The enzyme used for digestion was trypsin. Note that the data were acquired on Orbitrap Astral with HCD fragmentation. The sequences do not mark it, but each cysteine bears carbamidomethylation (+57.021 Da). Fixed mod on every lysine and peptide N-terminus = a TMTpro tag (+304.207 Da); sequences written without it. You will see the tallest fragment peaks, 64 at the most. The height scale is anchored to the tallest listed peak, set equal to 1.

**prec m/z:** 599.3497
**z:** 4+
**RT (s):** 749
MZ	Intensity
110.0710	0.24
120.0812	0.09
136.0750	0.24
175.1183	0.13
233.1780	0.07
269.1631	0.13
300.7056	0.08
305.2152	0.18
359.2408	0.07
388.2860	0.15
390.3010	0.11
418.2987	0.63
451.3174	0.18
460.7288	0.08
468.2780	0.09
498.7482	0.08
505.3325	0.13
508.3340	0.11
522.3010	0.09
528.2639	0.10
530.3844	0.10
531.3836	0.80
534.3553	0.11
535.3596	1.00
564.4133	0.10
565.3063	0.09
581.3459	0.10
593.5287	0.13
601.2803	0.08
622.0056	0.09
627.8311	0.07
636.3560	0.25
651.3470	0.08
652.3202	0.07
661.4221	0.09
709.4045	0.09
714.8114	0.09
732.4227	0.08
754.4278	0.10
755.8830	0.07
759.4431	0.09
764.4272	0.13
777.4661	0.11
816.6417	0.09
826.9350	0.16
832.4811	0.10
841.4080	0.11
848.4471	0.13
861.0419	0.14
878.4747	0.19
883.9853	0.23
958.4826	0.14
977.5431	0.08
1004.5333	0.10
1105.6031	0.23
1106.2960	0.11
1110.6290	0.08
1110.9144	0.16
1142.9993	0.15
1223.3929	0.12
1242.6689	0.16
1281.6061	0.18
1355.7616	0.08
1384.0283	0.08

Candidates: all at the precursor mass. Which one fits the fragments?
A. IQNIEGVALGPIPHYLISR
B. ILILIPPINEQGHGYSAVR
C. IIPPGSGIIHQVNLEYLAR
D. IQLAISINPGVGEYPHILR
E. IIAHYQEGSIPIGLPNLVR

The answer is IIPPGSGIIHQVNLEYLAR, option C. Number of matched b and y ions: 3 for A, 5 for B, 15 for C, 3 for D and 5 for E.

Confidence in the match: secure
Peak labels:
175.12	y_1+
359.24	y_3+
522.30	y_4+
651.35	y_5+
764.43	y_6+
878.47	y_7+
977.54	y_8+
1105.60	y_9+
1242.67	y_10+
1355.76	y_11+
883.99	y_16++
622.01	y_17+++
418.30	b_1+
531.38	b_2+
1110.63	b_18++
754.43	y_13-H2O++
826.94	y_15-NH3++
390.30	a_1+
110.07	immonium H
136.08	immonium Y
305.22	whole tag